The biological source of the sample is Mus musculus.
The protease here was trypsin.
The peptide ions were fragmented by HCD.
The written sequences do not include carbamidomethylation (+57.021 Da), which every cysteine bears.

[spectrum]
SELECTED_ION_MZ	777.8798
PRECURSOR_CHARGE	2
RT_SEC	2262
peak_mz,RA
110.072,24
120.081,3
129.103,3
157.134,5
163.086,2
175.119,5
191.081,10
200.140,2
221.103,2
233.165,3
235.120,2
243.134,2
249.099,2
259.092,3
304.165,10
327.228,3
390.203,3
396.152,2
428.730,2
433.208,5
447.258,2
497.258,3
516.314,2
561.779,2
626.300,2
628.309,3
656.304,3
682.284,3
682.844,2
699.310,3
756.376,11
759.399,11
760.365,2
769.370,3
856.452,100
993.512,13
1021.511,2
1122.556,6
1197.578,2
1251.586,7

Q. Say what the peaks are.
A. 110.07 is Imm-H; 120.08 is Imm-F; 163.09 is a1; 175.12 is y1; 191.08 is b1; 235.12 is int. HP; 243.13 is int. LE; 259.09 is int. EE; 304.17 is b2; 396.15 is int. EEH; 428.73 is y8^2; 433.21 is b3; 497.26 is y9^2; 516.31 is y4; 561.78 is y10^2; 626.30 is y11^2; 682.84 is y12^2; 699.31 is b5; 759.40 is y7; 769.37 is precursor-NH3^2; 856.45 is y8; 993.51 is y9; 1122.56 is y10; 1251.59 is y11

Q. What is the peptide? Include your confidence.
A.
1) (carb)-FLEEHPGGEEVLR (good)

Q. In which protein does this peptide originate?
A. Cytochrome b5 (Cyb5a, P56395), residues 40 to 52.